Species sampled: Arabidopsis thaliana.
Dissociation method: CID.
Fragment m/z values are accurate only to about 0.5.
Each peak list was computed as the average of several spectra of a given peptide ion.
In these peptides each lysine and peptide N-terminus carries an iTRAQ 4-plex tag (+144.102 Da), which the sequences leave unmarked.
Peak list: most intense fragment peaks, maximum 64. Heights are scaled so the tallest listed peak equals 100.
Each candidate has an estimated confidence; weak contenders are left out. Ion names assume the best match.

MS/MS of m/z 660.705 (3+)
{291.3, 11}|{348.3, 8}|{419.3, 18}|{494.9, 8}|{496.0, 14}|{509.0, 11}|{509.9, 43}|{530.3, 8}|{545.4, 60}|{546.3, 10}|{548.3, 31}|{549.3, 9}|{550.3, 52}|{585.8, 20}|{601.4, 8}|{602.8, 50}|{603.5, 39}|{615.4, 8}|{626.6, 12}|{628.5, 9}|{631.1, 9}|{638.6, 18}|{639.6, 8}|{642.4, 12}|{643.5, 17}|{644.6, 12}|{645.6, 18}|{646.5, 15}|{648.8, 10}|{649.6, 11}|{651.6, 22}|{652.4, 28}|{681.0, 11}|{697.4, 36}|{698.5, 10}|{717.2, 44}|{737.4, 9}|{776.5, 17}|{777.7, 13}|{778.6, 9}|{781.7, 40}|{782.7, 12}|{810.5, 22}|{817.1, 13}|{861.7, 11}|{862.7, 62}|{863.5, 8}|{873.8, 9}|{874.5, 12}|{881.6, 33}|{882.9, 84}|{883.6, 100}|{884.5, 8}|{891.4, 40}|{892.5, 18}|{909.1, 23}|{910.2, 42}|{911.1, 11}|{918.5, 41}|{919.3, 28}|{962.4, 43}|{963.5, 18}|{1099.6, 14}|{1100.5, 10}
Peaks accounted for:
- 291.3: y_1 +K
- 348.3: y_2 +G
- 419.3: y_3 +A
- 548.3: y_4 +E
- 776.5: y_6 +ID
- 891.4: y_7 +D
- 962.4: y_8 +A
- 1099.6: y_9 +H
- 550.3: y_9^2
- 585.8: y_10^2 +A
- 642.4: y_11^2 +L
- 882.9: y_16^2
- 697.4: b_6
- 810.5: b_7 +L
- 881.6: b_8 +A
- 509.9: b_9^2 +H
- 545.4: b_10^2 +A
- 602.8: b_11^2 +D
- 717.2: b_13^2 +ID
- 781.7: b_14^2 +E
- 817.1: b_15^2 +A
- 530.3: y_4-18
- 863.5: b_8-18
- 549.3: y_4 M+1
- 698.5: b_6 M+1
- 892.5: y_7 M+1
- 963.5: y_8 M+1
- 1100.5: y_9 M+1
Top hit: APLSLALAHADIDEAGK
Chance of being right: 0.99
Next best: n/a
Molecular formula: C82[13C]6H146N22[15N]2O27; Calculated mass: 1979.0931 Da; Share of listed intensity explained: 53%; Bond coverage: 11 of 16; Species: Arabidopsis thaliana; Residues whose order the peaks leave open: P2-A6, I12-D13